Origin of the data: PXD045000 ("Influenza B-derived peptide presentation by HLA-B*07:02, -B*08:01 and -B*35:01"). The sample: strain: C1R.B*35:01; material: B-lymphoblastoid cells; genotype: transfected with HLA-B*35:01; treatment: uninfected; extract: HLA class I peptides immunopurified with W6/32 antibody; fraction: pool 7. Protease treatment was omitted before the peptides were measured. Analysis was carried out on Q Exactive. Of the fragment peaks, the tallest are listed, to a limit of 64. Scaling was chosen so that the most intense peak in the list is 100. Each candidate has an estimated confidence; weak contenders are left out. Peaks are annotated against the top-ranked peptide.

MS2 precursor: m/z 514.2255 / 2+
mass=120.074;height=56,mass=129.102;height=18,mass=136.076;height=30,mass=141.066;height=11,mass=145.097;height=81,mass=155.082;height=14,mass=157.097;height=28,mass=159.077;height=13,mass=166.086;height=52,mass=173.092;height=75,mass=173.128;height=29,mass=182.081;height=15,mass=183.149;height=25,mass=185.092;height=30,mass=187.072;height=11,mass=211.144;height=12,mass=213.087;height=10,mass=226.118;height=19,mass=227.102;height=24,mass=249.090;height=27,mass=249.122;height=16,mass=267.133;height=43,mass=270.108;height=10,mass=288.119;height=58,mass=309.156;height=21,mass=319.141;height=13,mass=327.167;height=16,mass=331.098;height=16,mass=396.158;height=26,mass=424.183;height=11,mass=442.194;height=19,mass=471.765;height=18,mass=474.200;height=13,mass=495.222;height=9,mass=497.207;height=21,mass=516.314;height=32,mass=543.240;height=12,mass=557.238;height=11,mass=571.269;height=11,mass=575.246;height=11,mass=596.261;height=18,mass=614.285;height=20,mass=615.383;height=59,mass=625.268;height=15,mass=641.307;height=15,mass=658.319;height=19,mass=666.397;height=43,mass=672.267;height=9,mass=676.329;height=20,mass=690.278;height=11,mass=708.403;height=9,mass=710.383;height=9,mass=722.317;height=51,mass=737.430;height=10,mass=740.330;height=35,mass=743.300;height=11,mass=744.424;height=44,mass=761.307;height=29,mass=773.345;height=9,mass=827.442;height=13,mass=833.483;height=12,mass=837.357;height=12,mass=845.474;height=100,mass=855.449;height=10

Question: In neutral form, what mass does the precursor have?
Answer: A neutral mass of 1026.436 Da follows from (m/z − 1.00728) × 2.

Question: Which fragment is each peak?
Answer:
m/z 166.086: y1 +F
m/z 267.133: y2 +T
m/z 740.330: y7
m/z 173.092: b2 +TA
m/z 288.119: b3 +D
m/z 442.194: b5 +PG
m/z 614.285: b7 +AT
m/z 761.307: b8 +M[Oxidation]
m/z 249.122: y2-H2O
m/z 396.158: y3-H2O
m/z 497.207: y4-H2O
m/z 625.268: y6-H2O
m/z 676.329: y7-CH4SO
m/z 722.317: y7-H2O
m/z 155.082: b2-H2O
m/z 270.108: b3-H2O
m/z 424.183: b5-H2O
m/z 495.222: b6-H2O
m/z 596.261: b7-H2O
m/z 743.300: b8-H2O
m/z 145.097: a2
m/z 159.077: int AD-CO
m/z 185.092: int DP-CO
m/z 187.072: int AD
m/z 213.087: int DP
m/z 226.118: int PGA
m/z 249.090: int TM[Oxidation]
m/z 327.167: int PGAT
m/z 474.200: int PGATM[Oxidation]
m/z 575.246: int PGATM[Oxidation]T

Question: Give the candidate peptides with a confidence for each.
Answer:
1) TADPGATM[Oxidation]TF	almost certain, 99%

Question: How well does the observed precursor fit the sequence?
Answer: The theoretical value, m/z 514.2237, yields a relative error of +3.5 ppm.